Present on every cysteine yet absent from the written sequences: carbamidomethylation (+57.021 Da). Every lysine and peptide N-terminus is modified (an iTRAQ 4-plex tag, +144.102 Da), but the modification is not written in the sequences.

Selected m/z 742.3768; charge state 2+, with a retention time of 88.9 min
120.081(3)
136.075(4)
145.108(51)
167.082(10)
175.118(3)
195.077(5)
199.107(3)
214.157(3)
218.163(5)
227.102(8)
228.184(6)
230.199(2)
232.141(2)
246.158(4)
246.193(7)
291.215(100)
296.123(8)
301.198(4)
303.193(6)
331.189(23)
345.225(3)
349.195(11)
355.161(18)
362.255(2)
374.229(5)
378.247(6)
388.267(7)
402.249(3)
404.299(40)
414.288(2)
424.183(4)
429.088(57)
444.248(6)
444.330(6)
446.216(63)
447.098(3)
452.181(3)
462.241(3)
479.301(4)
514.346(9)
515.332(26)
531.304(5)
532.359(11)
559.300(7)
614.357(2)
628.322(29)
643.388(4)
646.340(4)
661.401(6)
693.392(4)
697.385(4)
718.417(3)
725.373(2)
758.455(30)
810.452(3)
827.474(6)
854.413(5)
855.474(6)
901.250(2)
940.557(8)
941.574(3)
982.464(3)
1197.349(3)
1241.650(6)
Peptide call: WDLS(ph)PEQIK (high)
Bond coverage: 8 of 8; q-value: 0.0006; From protein: Neurolysin, mitochondrial (NLN, Q9BYT8); Location: 50-58; Measured neutral mass: 1482.739 Da; Stretches of unproven order: none
Labelled peaks:
y1	291.215
b2	446.216
intact tag	145.108
y2	404.299
y5	758.455
b4-H3PO4	628.322
y3-NH3	515.332
b1	331.189
int PEQ	355.161
y3	532.359
y3-H2O	514.346
int PE	227.102
y7-H3PO4	940.557
b3	559.300
a1	303.193
y6-H3PO4	827.474
y4	661.401
b6-H3PO4	854.413
a3	531.304
precursor-H3PO4²⁺	693.392
y4-H2O	643.388
int PE-CO	199.107
b5-H3PO4	725.373

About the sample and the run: Sample species: Homo sapiens. Sample conditions: strain: HCT116; material: cells; extract: IMAC phosphopeptide enrichment; itraq mix: metastatic clone (116, 117) and non-metastatic parent clone (114, 115). Cleavage enzyme: trypsin. Run on LTQ Orbitrap Velos.